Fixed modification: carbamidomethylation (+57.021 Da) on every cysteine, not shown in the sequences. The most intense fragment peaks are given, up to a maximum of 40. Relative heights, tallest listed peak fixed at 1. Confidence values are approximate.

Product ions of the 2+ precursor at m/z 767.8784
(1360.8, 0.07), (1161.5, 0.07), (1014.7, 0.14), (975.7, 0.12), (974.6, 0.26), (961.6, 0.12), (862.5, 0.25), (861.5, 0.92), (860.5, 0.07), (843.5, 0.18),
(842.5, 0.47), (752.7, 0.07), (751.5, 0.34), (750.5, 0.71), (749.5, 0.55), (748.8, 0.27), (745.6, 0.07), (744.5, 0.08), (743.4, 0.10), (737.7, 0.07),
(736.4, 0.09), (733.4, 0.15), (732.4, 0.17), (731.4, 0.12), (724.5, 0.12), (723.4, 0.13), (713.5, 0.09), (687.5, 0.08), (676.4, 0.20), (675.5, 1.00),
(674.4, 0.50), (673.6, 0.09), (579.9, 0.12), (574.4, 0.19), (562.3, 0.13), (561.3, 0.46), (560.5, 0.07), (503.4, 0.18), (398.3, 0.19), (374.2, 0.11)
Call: RAM[Oxidation]NTQENATRAR (75%); something unlisted (25%)
Observed mass: 1533.742 Da
Peaks accounted for: 503.4: y4, 574.4: y5, 961.6: b8, 1014.7: b9-18

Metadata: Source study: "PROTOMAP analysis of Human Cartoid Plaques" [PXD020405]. The sample was prepared from Homo sapiens. Conditions of this sample: material: carotid atherosclerotic plaque tissue; clinical group: carotid atherosclerosis; method: SDS-PAGE in-gel tryptic digest, label-free LC-MS/MS; fraction: gel band 22. The peptides result from digestion with trypsin. Precursor fragmentation: CID. MS2 resolution: low (0.5 m/z tolerance).